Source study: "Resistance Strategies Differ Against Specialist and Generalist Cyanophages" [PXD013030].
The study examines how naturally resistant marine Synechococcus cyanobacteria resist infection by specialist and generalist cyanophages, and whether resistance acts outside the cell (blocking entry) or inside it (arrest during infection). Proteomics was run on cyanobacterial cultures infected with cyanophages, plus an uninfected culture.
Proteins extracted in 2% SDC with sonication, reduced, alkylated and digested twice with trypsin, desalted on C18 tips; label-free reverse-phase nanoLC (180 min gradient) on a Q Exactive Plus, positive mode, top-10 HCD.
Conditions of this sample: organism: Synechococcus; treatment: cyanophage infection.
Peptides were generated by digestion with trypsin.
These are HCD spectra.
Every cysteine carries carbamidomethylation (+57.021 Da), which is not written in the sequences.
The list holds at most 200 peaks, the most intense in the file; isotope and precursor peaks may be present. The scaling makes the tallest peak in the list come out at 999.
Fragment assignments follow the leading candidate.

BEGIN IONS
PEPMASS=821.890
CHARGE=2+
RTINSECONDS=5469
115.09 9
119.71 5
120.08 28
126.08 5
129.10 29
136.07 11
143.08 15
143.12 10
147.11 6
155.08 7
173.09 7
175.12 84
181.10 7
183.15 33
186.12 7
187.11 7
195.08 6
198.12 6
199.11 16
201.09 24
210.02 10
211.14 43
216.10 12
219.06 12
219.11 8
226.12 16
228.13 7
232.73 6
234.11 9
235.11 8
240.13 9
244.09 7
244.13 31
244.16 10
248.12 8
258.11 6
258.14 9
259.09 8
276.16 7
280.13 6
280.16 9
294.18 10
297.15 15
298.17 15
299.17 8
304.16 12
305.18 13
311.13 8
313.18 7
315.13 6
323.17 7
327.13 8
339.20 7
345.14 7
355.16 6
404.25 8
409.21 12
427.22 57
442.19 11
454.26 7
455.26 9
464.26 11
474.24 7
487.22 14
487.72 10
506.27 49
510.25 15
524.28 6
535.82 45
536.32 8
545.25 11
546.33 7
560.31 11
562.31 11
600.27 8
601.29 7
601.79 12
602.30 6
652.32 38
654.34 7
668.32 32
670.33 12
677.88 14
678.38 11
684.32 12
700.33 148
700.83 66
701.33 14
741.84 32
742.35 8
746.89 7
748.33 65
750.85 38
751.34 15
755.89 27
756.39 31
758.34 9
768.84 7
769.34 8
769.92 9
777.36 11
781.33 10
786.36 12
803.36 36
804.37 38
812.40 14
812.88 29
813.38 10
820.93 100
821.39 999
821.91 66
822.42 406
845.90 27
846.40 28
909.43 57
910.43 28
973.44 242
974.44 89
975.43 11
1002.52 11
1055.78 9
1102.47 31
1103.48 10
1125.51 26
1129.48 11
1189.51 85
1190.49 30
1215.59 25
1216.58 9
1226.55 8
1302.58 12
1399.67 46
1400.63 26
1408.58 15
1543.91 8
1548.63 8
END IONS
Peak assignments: 175.12 y(1), 304.16 y(2), 748.33 y(6), 973.44 y(8), 487.22 y(8)^2+, 1102.47 y(9), 1189.51 y(10), 1302.58 y(11), 1399.67 y(12), 700.33 y(12)^2+, 750.85 y(13)^2+, 786.36 y(14)^2+, 143.08 b(2), 244.13 b(3), 454.26 b(5), 670.33 b(7), 684.32 y(6)-CH4SO, 1125.51 y(10)-CH4SO, 668.32 y(12)-CH4SO^2+, 741.84 y(13)-H2O^2+, 777.36 y(14)-H2O^2+, 226.12 b(3)-H2O, 323.17 b(4)-H2O, 652.32 b(7)-H2O, 115.09 a(2), 812.88 precursor-H2O^2+, 155.08 internal-AT-H2O, 173.09 internal-AT, 181.10 internal-TP-H2O, 183.15 internal-PL-CO, 199.11 internal-TP, 201.09 internal-AE, 211.14 internal-PL, 259.09 internal-EE, 280.16 internal-PLS-H2O, 298.17 internal-PLS, 355.16 internal-EPQ, 442.19 internal-SEPQ, 487.72 y(8)^2+ iso1, 700.83 y(12)^2+ iso1, 701.33 y(12)^2+ iso2, 751.34 y(13)^2+ iso1, 813.38 precursor-H2O^2+ iso1, 974.44 y(8) iso1, 1103.48 y(9) iso1
Peptide call: AATPLSEPQPM(+15.99)AEER (very likely, 95%)
Formula: C68H111N19O26S | Bonds covered: 10 of 14 | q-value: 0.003 | Termini: one end was not made by the enzyme | Order taken from the database: P8-Q9, P10-E13